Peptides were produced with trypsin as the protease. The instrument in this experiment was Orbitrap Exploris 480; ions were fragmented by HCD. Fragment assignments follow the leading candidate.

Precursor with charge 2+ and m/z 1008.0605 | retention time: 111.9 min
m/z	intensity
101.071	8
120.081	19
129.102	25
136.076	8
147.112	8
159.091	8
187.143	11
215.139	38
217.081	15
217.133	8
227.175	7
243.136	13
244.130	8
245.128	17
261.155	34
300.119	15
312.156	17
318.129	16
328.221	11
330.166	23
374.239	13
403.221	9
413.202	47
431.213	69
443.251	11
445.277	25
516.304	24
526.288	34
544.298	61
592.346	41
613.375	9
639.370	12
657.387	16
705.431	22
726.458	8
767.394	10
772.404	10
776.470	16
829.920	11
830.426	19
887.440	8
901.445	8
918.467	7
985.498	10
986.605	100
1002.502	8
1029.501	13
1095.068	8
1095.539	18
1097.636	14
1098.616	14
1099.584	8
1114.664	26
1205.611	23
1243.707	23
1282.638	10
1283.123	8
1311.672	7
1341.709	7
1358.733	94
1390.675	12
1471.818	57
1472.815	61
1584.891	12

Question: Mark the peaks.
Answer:
ion	m/z
y9	986.605
y12	1358.733
b4	431.213
b5	544.298
y13 M+1	1472.815
y13	1471.818
b4-H2O	413.202
y5	592.346
b2	215.139
y2	261.155
b5-H2O	526.288
y10	1114.664
y1-H2O	129.102
y4	445.277
a5	516.304
y11	1243.707
b3	330.166
y6	705.431
immonium F	120.081
b3-H2O	312.156
y7	776.470
b6	657.387
TDT internal	318.129
TD internal	217.081
TDT-H2O internal	300.119
y10-NH3	1097.636
b9	1029.501
y3	374.239
y14	1584.891
b6-H2O	639.370
a2	187.143
TLI internal	328.221
DTLI internal	443.251
b7	772.404
PLAIFA internal	613.375
a4	403.221
b8	901.445
y1	147.112
immonium Q	101.071
y2-NH3	244.130
y12-NH3	1341.709
LI internal	227.175

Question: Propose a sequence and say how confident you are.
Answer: ITDTLIDEQPLAIFAINK - 0.99

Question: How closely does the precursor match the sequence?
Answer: The calculated m/z equals 1008.0566; accordingly, the error equals +3.9 ppm.

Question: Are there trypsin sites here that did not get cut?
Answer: Zero missed sites.